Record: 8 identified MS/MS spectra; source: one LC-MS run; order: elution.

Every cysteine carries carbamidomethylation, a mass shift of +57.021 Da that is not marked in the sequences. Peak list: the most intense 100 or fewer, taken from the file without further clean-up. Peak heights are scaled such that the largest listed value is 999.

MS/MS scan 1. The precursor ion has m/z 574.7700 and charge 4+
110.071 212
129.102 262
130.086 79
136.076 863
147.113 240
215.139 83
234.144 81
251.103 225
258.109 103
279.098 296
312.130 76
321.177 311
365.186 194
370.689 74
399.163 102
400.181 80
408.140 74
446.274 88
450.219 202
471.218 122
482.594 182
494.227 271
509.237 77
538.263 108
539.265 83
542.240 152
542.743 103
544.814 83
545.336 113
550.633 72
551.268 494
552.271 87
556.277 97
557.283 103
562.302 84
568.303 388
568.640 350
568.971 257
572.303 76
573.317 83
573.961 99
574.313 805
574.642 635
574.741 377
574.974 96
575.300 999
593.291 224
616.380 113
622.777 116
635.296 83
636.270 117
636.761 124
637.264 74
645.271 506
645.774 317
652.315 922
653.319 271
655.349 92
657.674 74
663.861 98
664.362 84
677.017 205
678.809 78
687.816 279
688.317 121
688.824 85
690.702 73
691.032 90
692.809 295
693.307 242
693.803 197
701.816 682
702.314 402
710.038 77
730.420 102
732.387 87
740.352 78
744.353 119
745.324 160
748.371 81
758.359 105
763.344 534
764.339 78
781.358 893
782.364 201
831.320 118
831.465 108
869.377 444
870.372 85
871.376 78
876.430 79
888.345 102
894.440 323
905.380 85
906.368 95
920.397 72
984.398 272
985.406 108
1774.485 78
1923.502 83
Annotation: 147.113 [y1]; 234.144 [y2]; 321.177 [y3]; 450.219 [y4]; 551.268 [y5]; 652.315 [y6]; 781.358 [y7]; 894.440 [y8]; 312.130 [b3]; 399.163 [b4]; 831.320 [b9]; 888.345 [b10]; 645.271 [b14^2+]; 701.816 [b15^2+]; 758.359 [b16^2+]; 129.102 [y1-H2O]; 130.086 [y1-NH3]; 763.344 [y7-H2O]; 876.430 [y8-H2O]; 636.270 [b14-H2O^2+]; 636.761 [b14-NH3^2+]; 692.809 [b15-H2O^2+]; 110.071 [immonium H]; 552.271 [y5 13C]; 637.264 [b14-NH3^2+ 13C]; 645.774 [b14^2+ 13C]; 653.319 [y6 13C]; 693.307 [b15-H2O^2+ 13C]; 693.803 [b15-H2O^2+ 13C2]; 702.314 [b15^2+ 13C]; 782.364 [y7 13C]
Best candidate: SSHSSSSGNGKDSALLETTESSK, probability 0.99

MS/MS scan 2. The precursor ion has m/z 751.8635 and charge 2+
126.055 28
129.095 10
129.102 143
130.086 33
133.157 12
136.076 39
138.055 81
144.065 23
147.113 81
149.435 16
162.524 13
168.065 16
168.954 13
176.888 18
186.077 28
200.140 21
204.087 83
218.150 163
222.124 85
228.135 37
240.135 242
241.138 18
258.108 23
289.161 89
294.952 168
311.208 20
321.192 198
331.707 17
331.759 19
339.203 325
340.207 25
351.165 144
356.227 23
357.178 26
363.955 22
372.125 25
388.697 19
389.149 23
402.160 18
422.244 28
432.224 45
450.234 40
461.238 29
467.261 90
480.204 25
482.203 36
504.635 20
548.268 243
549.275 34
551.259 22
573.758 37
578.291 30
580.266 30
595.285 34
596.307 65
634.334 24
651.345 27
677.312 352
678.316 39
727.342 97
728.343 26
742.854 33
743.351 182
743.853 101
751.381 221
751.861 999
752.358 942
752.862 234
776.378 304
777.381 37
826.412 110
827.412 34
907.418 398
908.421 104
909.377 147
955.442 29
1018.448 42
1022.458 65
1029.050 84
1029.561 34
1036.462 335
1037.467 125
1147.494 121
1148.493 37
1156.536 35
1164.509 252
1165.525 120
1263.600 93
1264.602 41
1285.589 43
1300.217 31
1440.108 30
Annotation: 147.113 [y1]; 218.150 [y2]; 461.238 [y4]; 548.268 [y5]; 677.312 [y6]; 776.378 [y7]; 388.697 [y7^2+]; 907.418 [y8]; 1036.462 [y9]; 1164.509 [y10]; 1263.600 [y11]; 240.135 [b2]; 339.203 [b3]; 467.261 [b4]; 596.307 [b5]; 727.342 [b6]; 826.412 [b7]; 955.442 [b8]; 1156.536 [b10]; 1285.589 [b11]; 129.102 [y1-H2O]; 130.086 [y1-NH3]; 200.140 [y2-H2O]; 1018.448 [y9-H2O]; 1147.494 [y10-NH3]; 573.758 [y10-H2O^2+]; 222.124 [b2-H2O]; 321.192 [b3-H2O]; 450.234 [b4-NH3]; 578.291 [b5-H2O]; 311.208 [a3]; 742.854 [p-H2O^2+]; 743.351 [p-NH3^2+]; 751.861 [p^2+]; 228.135 [int(VQ)]; 258.108 [int(QE)]; 356.227 [int(KVQ)]; 357.178 [int(VQE)]; 389.149 [int(QEM)]; 402.160 [int(SNEA)]; 241.138 [b2 13C]; 340.207 [b3 13C]; 549.275 [y5 13C]; 678.316 [y6 13C]; 728.343 [b6 13C]; 743.853 [p-NH3^2+ 13C]; 752.358 [p^2+ 13C]; 752.862 [p^2+ 13C2]; 777.381 [y7 13C]; 827.412 [b7 13C]; 908.421 [y8 13C]; 1037.467 [y9 13C]; 1148.493 [y10-NH3 13C]; 1264.602 [y11 13C]
Best candidate: (-17.03)-QKVQEMVESNEAK, probability 0.99

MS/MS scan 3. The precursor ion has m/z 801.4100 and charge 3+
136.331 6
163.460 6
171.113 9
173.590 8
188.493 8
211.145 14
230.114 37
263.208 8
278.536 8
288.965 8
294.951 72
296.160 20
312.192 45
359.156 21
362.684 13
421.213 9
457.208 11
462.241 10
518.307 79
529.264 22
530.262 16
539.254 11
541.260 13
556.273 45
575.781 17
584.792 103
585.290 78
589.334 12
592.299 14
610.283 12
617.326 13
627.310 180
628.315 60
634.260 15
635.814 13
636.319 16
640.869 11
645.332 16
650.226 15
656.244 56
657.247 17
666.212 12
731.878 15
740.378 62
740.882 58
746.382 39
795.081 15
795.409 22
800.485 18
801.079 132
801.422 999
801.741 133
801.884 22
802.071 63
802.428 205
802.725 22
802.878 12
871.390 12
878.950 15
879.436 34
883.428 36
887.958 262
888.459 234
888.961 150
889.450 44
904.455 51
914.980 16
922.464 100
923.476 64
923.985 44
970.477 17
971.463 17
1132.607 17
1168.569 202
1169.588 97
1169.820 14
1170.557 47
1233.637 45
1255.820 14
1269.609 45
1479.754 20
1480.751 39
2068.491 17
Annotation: 645.332 [y6]; 746.382 [y7]; 883.428 [y8]; 970.477 [y9]; 1168.569 [y11]; 584.792 [y11^2+]; 1269.609 [y12]; 1479.754 [y14]; 740.378 [y14^2+]; 887.958 [y17^2+]; 879.436 [b17^2+]; 556.273 [y5-H2O]; 627.310 [y6-H2O]; 575.781 [y11-H2O^2+]; 731.878 [y14-NH3^2+]; 878.950 [y17-H2O^2+]; 914.980 [y18-NH3^2+]; 539.254 [b5-H2O]; 610.283 [b6-H2O]; 171.113 [int(VA)]; 211.145 [int(PL)]; 230.114 [int(TQ)]; 296.160 [int(PPT)]; 312.192 [int(TPL)]; 359.156 [int(TQE)]; 585.290 [y11^2+ 13C]; 628.315 [y6-H2O 13C]; 740.882 [y14^2+ 13C]; 888.459 [y17^2+ 13C]; 888.961 [y17^2+ 13C2]
Best candidate: (+42.01)-GTQEVAPPTPLTPTSHTANTSPR, probability 0.90

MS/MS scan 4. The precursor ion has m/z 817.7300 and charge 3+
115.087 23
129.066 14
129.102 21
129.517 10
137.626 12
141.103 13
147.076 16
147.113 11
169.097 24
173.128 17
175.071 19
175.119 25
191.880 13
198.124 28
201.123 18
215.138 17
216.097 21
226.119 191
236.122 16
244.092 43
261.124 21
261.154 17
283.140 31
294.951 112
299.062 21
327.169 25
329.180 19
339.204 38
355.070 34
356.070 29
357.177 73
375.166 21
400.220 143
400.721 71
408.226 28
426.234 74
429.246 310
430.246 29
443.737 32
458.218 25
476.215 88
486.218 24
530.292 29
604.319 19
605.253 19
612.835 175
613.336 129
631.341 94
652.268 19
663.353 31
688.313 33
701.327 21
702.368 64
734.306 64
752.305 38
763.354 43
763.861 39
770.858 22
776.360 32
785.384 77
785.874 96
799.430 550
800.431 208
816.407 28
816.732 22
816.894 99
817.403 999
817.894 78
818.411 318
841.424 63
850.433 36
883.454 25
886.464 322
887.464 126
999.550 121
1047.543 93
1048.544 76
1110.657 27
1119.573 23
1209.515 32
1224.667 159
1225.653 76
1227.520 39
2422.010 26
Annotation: 147.113 [y1]; 261.154 [y2]; 429.246 [y4]; 530.292 [y5]; 631.341 [y6]; 702.368 [y7]; 799.430 [y8]; 400.220 [y8^2+]; 886.464 [y9]; 443.737 [y9^2+]; 999.550 [y10]; 1224.667 [y12]; 612.835 [y12^2+]; 663.353 [y13^2+]; 850.433 [y16^2+]; 175.071 [b2]; 752.305 [b7]; 1227.520 [b11]; 129.102 [y1-H2O]; 604.319 [y12-NH3^2+]; 841.424 [y16-H2O^2+]; 244.092 [b3-H2O]; 357.177 [b4-H2O]; 486.218 [b5-H2O]; 688.313 [b7-CH4SO]; 734.306 [b7-H2O]; 1209.515 [b11-H2O]; 147.076 [a2]; 141.103 [int(PA-CO)]; 169.097 [int(PA)]; 173.128 [int(SL-CO)]; 198.124 [int(PQ-CO)]; 201.123 [int(SL)]; 216.097 [int(NT)]; 226.119 [int(PQ)]; 261.124 [int(PY)]; 283.140 [int(PAN)]; 327.169 [int(TPQ)]; 329.180 [int(QLS)]; 339.204 [int(PQL)]; 375.166 [int(PYN)]; 426.234 [int(PQLS)]; 476.215 [int(TPYN)]; 701.327 [int(PYNTPQ)]; 400.721 [y8^2+ 13C]; 430.246 [y4 13C]; 613.336 [y12^2+ 13C]; 800.431 [y8 13C]; 887.464 [y9 13C]
Best candidate: SSSLEM(+15.99)TPYNTPQLSPATTPANK, probability 0.99

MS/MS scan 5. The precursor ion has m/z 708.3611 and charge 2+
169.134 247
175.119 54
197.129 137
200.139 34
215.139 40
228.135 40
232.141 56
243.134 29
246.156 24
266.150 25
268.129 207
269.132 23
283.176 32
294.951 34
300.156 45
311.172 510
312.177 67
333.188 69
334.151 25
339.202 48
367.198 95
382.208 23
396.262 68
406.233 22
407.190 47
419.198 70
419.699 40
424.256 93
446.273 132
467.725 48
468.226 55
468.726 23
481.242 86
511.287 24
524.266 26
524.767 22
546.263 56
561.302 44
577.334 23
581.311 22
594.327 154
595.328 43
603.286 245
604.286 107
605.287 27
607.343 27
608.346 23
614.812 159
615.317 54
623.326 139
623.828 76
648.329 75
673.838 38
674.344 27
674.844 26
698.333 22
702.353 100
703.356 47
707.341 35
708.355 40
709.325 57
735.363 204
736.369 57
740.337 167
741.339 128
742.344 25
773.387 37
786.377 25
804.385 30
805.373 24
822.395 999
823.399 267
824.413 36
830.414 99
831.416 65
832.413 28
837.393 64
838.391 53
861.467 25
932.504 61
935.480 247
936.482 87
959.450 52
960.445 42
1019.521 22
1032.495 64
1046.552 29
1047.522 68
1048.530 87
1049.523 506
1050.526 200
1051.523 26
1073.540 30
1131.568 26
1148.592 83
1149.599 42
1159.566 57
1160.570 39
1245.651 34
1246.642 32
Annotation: 175.119 [y1]; 232.141 [y2]; 333.188 [y3]; 446.273 [y4]; 561.302 [y5]; 648.329 [y6]; 735.363 [y7]; 822.395 [y8]; 935.480 [y9]; 1049.523 [y10]; 1148.592 [y11]; 1245.651 [y12]; 623.326 [y12^2+]; 268.129 [b3]; 367.198 [b4]; 481.242 [b5]; 594.327 [b6]; 804.385 [y8-H2O]; 805.373 [y8-NH3]; 1032.495 [y10-NH3]; 1131.568 [y11-NH3]; 614.812 [y12-NH3^2+]; 339.202 [a4]; 169.134 [int(PV-CO)]; 197.129 [int(PV)]; 200.139 [int(NI-CO)]; 215.139 [int(LT)]; 228.135 [int(NI)]; 311.172 [int(PVN)]; 382.208 [int(APVN)]; 424.256 [int(PVNI)]; 511.287 [int(PVNIS)]; 269.132 [b3 13C]; 312.177 [int(PVN) 13C]; 595.328 [b6 13C]; 615.317 [y12-NH3^2+ 13C]; 623.828 [y12^2+ 13C]; 736.369 [y7 13C]; 823.399 [y8 13C]; 936.482 [y9 13C]; 1050.526 [y10 13C]; 1051.523 [y10 13C2]; 1149.599 [y11 13C]
Best candidate: (+42.01)-GAPVNISSSDLTGR, probability 0.99

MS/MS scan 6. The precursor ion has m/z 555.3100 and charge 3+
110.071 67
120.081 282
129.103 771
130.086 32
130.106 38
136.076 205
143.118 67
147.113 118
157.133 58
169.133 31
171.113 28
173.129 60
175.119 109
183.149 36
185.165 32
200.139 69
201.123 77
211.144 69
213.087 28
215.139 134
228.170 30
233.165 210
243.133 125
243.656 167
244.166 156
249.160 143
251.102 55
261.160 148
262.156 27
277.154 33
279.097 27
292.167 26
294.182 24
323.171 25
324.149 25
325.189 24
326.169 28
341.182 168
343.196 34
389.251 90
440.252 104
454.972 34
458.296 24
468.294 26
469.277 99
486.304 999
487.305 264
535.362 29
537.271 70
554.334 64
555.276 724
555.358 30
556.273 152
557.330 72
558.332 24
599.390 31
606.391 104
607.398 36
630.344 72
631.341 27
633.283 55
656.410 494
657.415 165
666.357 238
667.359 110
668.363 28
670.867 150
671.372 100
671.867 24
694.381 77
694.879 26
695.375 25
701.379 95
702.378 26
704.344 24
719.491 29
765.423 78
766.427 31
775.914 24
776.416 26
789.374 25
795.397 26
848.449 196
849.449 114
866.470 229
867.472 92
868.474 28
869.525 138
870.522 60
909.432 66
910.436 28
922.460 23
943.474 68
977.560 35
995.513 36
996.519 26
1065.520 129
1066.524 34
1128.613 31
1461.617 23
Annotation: 175.119 [y1]; 389.251 [y3]; 486.304 [y4]; 243.656 [y4^2+]; 599.390 [y5]; 656.410 [y6]; 869.525 [y9]; 1128.613 [y11]; 630.344 [y12^2+]; 694.381 [y13^2+]; 775.914 [y14^2+]; 277.154 [b2]; 795.397 [b6]; 909.432 [b8]; 1065.520 [b10]; 468.294 [y4-H2O]; 469.277 [y4-NH3]; 249.160 [a2]; 136.076 [immonium Y]; 487.305 [y4 13C]; 657.415 [y6 13C]; 694.879 [y13^2+ 13C]; 695.375 [y13^2+ 13C2]; 776.416 [y14^2+ 13C]; 870.522 [y9 13C]; 910.436 [b8 13C]; 1066.524 [b10 13C]
Best candidate: IYKMMQGGVGIPTIR, probability 0.90

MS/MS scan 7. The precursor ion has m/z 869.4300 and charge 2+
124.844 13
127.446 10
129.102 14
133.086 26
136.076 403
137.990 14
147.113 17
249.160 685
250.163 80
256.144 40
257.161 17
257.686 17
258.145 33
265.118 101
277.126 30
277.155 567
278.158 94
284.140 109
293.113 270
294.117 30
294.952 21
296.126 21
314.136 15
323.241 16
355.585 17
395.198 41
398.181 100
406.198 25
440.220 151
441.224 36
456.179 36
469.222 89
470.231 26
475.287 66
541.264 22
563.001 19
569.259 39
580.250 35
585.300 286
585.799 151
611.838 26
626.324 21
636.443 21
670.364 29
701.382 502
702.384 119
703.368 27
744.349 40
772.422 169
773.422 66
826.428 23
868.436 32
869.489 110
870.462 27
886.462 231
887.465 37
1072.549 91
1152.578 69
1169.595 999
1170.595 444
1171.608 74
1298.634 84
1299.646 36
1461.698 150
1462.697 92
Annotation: 147.113 [y1]; 475.287 [y4]; 701.382 [y6]; 772.422 [y7]; 886.462 [y8]; 1072.549 [y9]; 1169.595 [y10]; 585.300 [y10^2+]; 1298.634 [y11]; 1461.698 [y12]; 277.155 [b2]; 440.220 [b3]; 569.259 [b4]; 129.102 [y1-H2O]; 257.161 [y2-H2O]; 258.145 [y2-NH3]; 249.160 [a2]; 541.264 [a4]; 256.144 [int(PW-CO)]; 265.118 [int(YE-CO)]; 284.140 [int(PW)]; 293.113 [int(YE)]; 296.126 [int(PES-H2O)]; 314.136 [int(PES)]; 398.181 [int(PWN)]; 406.198 [int(IYE)]; 469.222 [int(PWNA)]; 136.076 [immonium Y]; 250.163 [a2 13C]; 278.158 [b2 13C]; 294.117 [int(YE) 13C]; 441.224 [b3 13C]; 585.799 [y10^2+ 13C]; 702.384 [y6 13C]; 773.422 [y7 13C]; 887.465 [y8 13C]; 1170.595 [y10 13C]; 1299.646 [y11 13C]; 1462.697 [y12 13C]
Best candidate: YIYEPWNAPESIQK, probability 0.99

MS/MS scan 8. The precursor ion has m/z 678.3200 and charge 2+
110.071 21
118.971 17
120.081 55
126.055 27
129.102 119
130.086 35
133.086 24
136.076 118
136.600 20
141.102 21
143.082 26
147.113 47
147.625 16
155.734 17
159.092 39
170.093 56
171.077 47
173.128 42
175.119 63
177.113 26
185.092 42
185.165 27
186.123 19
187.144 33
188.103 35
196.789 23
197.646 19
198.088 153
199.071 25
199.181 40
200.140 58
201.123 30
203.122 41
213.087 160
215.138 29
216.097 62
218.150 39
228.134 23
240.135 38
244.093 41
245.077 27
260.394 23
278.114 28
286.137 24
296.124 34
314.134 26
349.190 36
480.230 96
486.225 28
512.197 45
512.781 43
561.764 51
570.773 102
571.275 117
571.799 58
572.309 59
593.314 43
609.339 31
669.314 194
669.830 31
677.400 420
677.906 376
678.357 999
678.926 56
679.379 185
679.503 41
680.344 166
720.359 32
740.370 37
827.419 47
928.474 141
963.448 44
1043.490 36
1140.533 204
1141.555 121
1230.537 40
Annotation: 147.113 [y1]; 218.150 [y2]; 349.190 [y3]; 480.230 [y4]; 593.314 [y5]; 680.344 [y6]; 827.419 [y7]; 1043.490 [y9]; 1140.533 [y10]; 570.773 [y10^2+]; 216.097 [b2]; 129.102 [y1-H2O]; 130.086 [y1-NH3]; 200.140 [y2-H2O]; 201.123 [y2-NH3]; 561.764 [y10-H2O^2+]; 198.088 [b2-H2O]; 199.071 [b2-NH3]; 296.124 [b3-NH3]; 512.197 [b5-NH3]; 188.103 [a2]; 669.314 [p-H2O^2+]; 185.092 [int(SP)]; 213.087 [int(PD)]; 314.134 [int(PDT)]; 120.081 [immonium F]; 571.275 [y10^2+ 13C]
Best candidate: QSPDTFSLMMAK, probability 0.99

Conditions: Organism of origin: Homo sapiens. The proteins had been digested by trypsin. Fragmentation was carried out by HCD.